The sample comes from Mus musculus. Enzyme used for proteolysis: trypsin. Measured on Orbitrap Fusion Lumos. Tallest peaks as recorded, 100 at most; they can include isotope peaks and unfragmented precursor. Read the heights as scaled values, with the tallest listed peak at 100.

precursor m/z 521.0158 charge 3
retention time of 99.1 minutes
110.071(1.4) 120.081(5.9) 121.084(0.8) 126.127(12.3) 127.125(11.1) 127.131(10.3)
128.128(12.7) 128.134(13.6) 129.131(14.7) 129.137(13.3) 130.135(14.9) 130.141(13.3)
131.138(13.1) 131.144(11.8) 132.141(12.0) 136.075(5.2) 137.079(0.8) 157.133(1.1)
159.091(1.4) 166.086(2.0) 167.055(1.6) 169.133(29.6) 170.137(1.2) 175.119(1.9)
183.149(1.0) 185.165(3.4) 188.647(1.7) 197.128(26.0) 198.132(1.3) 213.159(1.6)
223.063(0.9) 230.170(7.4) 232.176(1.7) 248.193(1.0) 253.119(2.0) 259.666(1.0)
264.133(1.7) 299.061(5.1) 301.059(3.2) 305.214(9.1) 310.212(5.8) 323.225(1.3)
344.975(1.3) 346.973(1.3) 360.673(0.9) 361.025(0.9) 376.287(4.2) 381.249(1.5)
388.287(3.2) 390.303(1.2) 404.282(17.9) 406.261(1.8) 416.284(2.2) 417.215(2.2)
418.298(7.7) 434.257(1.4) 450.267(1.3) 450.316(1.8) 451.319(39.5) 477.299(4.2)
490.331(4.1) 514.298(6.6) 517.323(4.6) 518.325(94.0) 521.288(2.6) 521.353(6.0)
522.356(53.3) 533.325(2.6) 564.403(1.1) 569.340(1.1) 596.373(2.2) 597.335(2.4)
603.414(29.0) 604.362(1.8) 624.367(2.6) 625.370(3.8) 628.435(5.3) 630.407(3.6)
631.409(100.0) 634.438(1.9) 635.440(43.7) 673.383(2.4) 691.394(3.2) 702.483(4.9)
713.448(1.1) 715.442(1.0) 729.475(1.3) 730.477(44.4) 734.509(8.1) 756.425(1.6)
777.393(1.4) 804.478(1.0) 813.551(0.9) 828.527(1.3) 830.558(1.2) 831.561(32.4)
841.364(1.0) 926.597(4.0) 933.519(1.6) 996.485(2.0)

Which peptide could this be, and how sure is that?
{"[TMTpro]-VNIVPVIAK[TMTpro]": "firm"}

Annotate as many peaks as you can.
y1 451.32, y3 635.44, y4 734.51, y5 831.56, y5++ 416.28, b1 404.28, b2 518.33, b3 631.41, b4 730.48, b6 926.60, b4-NH3 713.45, a1 376.29, a2 490.33, a3 603.41, a4 702.48, internal-VP-CO 169.13, internal-IV-CO 185.17, internal-VP 197.13, internal-IV 213.16, internal-IVP 310.21, internal-PVIA 381.25, whole tag 305.21, tag reporter 126.13, tag reporter 127.13, tag reporter 127.13, tag reporter 128.13, tag reporter 128.13, tag reporter 129.13, tag reporter 129.14, tag reporter 130.14, tag reporter 130.14, tag reporter 131.14, tag reporter 131.14, tag reporter 132.14, internal-VP-CO M+1 170.14, internal-VP M+1 198.13

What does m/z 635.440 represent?
m/z 635.440 is due to y3, that is, the last 3 residues (IAK), charge 1+.

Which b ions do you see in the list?
b1, b2, b3, b4 and b6.

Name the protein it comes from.
Septin-2 (Septin2, P42208), residues 175 to 183; it is shared, with other genes numbering 1.

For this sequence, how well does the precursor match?
The calculated m/z is 521.0159, so the error is -0.3 ppm.